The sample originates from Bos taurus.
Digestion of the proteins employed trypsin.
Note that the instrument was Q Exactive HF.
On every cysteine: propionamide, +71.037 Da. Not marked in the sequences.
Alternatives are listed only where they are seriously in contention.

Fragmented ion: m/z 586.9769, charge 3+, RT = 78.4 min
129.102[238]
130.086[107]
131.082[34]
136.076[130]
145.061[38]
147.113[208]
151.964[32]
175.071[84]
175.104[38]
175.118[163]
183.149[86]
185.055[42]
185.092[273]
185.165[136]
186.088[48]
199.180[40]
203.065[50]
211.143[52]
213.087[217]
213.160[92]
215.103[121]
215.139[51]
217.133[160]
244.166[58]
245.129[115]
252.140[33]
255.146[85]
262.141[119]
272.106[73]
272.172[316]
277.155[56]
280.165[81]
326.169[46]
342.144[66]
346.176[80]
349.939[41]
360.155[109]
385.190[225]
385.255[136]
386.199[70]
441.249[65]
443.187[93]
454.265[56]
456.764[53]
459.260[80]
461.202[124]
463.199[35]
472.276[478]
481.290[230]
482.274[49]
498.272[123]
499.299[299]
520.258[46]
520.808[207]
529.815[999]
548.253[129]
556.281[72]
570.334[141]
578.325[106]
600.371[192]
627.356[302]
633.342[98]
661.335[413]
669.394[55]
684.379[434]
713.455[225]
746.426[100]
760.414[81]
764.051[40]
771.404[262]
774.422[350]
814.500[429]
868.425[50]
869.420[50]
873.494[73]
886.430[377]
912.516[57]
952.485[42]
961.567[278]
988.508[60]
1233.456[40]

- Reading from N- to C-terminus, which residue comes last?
  R (arginine).

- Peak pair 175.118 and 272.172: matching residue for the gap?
  Gap: 97.054 | Match: proline (P) | Residue mass: 97.053

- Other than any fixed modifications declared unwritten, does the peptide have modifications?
  No modifications to list.

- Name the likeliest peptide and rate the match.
  LPCIYLVDSGGANLPR (almost certain)

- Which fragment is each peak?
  [(136.076, "imm Y"), (175.118, "y1"), (183.149, "a2"), (186.088, "int(GGA)"), (211.143, "b2"), (255.146, "y2-NH3"), (272.172, "y2"), (277.155, "y5-NH3²⁺"), (385.190, "b3"), (385.255, "y3"), (481.290, "y4-H2O"), (482.274, "y4-NH3"), (498.272, "b4"), (499.299, "y4"), (548.253, "int(PCIY)"), (570.334, "y5"), (627.356, "y6"), (633.342, "a5"), (661.335, "b5"), (684.379, "y7"), (746.426, "a6"), (771.404, "y8"), (774.422, "b6"), (868.425, "y9-H2O"), (869.420, "y9-NH3"), (873.494, "b7"), (886.430, "y9"), (988.508, "b8")]

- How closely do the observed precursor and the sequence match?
  Error in ppm: -2.6 (calculated m/z 586.9784).